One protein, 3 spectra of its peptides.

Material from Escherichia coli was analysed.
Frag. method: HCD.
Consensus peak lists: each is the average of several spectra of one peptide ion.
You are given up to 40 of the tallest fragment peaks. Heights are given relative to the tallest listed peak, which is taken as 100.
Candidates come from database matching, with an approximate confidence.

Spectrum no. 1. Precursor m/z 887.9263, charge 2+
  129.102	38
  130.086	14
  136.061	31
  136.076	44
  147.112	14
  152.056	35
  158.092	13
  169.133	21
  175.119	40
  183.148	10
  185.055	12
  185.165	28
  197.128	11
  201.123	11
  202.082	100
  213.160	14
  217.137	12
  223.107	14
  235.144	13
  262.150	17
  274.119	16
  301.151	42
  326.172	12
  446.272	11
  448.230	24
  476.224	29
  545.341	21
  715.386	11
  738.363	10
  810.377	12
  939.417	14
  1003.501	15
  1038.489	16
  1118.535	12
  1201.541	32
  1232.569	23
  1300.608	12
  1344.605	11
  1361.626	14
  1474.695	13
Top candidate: SNVLENN[Deamidated]DVEDVAISR
Confidence: 0.98
Ions assigned: 158.092 is y1-17; 175.119 is y1; 185.055 is b2-17; 185.165 is internal VL-28; 201.123 is internal IS; 202.082 is b2; 213.160 is internal VL; 262.150 is y2; 301.151 is b3; 446.272 is y4; 545.341 is y5; 1003.501 is y9; 1118.535 is y10; 1232.569 is y11; 1344.605 is y12-17; 1361.626 is y12; 1474.695 is y13

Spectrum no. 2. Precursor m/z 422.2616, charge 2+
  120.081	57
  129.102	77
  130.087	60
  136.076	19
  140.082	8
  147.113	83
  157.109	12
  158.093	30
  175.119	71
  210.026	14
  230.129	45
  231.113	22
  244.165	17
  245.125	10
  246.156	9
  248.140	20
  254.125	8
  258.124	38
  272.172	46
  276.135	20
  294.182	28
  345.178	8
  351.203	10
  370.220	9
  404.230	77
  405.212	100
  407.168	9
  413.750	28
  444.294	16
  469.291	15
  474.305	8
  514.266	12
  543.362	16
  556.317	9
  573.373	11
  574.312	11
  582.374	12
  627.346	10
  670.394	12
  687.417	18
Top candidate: RNVVLSR
Confidence: 0.99
Ions assigned: 157.109 is y1-18; 158.093 is y1-17; 175.119 is y1; 245.125 is y2-17; 254.125 is b2-17; 370.220 is b3; 413.750 is precursor-17^2; 469.291 is b4; 474.305 is y4; 573.373 is y5; 582.374 is b5; 670.394 is y6-17; 687.417 is y6

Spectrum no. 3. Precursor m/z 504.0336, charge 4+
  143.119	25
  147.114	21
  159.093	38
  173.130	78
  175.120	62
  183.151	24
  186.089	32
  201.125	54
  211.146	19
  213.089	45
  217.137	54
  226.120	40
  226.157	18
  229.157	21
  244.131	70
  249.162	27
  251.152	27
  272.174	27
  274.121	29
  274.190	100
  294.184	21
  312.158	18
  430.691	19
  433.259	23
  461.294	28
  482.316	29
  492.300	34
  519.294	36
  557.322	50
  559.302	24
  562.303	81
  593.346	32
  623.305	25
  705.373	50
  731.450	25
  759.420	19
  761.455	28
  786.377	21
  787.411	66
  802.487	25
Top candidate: RYIEPQLPDVATLKDVR
Confidence: 0.99
Ions assigned: 175.120 is y1; 217.137 is b3^2; 274.190 is y2; 312.158 is internal PDV; 433.259 is b3; 557.322 is y10^2; 562.303 is b4; 731.450 is y6; 759.420 is a6; 787.411 is b6; 802.487 is y7

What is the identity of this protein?
Penicillin-binding protein 1A (mrcA, P02918).

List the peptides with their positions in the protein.
RYIEPQLPDVATLKDVR (27-43), RNVVLSR (222-228), SNVLENNDVEDVAISR (627-642).

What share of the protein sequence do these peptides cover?
The coverage comes to 40 of 850 residues, or 5%.